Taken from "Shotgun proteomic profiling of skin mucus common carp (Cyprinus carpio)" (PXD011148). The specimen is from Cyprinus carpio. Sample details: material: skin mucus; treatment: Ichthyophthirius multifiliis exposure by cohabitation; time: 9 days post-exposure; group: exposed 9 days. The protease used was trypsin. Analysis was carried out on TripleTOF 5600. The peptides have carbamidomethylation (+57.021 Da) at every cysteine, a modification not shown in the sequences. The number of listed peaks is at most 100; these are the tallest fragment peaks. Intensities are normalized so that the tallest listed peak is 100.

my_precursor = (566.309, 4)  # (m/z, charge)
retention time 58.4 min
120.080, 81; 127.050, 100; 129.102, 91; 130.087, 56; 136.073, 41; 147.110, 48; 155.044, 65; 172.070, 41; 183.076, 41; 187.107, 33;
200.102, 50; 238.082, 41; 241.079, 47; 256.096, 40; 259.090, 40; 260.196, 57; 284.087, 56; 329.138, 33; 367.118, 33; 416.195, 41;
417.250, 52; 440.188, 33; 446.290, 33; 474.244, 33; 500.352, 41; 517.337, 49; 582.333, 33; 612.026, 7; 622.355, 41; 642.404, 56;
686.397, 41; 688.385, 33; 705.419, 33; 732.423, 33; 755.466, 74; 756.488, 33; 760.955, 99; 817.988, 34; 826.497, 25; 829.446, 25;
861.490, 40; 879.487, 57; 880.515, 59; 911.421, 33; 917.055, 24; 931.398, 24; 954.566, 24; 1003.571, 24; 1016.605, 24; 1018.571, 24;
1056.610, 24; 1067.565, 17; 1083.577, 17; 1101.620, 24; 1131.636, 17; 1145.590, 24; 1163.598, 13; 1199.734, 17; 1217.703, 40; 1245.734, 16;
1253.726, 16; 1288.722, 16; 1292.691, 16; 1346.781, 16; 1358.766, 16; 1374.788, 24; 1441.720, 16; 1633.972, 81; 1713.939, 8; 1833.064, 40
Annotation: y(2) +IK (260.196) | y(4) +SV (446.290) | y(5) +A (517.337) | y(7) +NT (732.423) | y(8) +F (879.487) | y(11) +PLK (1217.703) | y(13)²⁺ +FR (760.955) | y(14) +I (1633.972) | y(16) +AQ (1833.064) | y(16)²⁺ (917.055) | b(2) +GN (172.070) | y(1)-H2O (129.102) | y(1)-NH3 (130.087) | y(8)-H2O (861.490) | y(11)-H2O (1199.734) | b(2)-NH3 (155.044) | b(3)-NH3 (284.087) | immonium F (120.080)
Matches:
* GNEEAQIFRPLKFNTASVIK - 99%
Mods: none; Matched intensity: 37%; Bond coverage: 10 of 19; Residues the ladder does not order: G1-N2, A5-Q6, F8-R9, P10-K12, N14-T15, S17-V18, I19-K20